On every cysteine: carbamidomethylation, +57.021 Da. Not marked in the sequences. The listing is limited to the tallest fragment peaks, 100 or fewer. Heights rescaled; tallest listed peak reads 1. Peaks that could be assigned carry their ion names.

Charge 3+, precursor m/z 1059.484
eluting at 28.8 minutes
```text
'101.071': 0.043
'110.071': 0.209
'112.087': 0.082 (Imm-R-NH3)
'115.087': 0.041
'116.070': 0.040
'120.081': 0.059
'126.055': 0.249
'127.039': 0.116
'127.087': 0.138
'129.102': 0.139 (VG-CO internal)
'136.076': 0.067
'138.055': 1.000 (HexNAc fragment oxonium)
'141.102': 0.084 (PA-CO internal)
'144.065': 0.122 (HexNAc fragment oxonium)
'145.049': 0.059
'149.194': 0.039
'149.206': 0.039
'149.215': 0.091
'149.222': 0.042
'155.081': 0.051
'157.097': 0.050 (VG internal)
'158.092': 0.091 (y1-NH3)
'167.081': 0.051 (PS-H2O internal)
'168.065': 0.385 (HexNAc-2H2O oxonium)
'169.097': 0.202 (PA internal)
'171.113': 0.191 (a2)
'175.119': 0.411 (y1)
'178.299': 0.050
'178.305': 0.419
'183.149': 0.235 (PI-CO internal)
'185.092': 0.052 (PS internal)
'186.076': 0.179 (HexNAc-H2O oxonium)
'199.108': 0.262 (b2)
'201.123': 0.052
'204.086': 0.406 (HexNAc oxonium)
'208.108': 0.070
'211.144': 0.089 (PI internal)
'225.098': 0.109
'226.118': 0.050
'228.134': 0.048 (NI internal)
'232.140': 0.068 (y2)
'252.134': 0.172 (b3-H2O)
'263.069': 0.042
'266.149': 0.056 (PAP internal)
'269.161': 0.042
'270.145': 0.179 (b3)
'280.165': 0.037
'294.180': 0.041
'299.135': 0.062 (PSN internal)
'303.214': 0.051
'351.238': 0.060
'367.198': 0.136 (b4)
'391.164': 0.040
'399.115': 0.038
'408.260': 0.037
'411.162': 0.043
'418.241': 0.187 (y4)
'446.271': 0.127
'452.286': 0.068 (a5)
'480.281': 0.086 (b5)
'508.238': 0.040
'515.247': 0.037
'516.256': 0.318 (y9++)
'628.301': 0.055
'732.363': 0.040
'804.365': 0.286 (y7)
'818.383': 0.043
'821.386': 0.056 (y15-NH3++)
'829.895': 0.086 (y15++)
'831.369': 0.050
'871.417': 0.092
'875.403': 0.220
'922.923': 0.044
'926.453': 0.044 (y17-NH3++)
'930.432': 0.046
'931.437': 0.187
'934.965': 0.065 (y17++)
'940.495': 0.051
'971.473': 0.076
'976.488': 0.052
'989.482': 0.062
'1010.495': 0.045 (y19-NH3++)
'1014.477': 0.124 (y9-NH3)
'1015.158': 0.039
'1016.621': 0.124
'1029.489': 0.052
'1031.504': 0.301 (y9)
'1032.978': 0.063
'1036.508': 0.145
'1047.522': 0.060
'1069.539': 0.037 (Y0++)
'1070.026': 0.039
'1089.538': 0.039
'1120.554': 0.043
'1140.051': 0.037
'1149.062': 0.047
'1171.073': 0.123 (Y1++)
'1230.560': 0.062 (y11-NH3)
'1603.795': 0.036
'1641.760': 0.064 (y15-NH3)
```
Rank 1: TPAPIPSNITDARPCESVGR carrying about 1038 Da of N-glycan of unsettled composition (strong)
Precursor neutral mass: 3175.430 Da

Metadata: Taxon: Scylla paramamosain. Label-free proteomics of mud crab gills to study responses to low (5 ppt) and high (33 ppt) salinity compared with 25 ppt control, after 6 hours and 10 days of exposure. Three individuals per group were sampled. Protease for the digest: trypsin. How were the spectra acquired? On Orbitrap Fusion Lumos, using HCD.